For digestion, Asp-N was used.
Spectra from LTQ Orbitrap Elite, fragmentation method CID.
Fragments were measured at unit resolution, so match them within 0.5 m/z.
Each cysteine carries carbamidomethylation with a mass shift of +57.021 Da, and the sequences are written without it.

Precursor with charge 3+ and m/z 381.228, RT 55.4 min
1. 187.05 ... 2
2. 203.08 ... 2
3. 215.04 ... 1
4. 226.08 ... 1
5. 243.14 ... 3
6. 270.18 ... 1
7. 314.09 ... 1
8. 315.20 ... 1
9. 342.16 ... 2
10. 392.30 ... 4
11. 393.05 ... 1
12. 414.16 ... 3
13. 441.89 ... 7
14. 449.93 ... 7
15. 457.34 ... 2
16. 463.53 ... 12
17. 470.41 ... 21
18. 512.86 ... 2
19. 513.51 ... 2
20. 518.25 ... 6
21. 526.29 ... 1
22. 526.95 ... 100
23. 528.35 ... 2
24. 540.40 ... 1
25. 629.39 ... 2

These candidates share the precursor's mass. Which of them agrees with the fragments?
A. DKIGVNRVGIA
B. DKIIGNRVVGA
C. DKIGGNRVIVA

Chosen: A (DKIGVNRVGIA). The b and y ions that match come to 12 for A, 5 for B and 5 for C.

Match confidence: high
Annotation:
526.95,b10++
470.41,b9++
449.93,y9++
441.89,b8++
392.30,b7++
414.16,b4
629.39,y6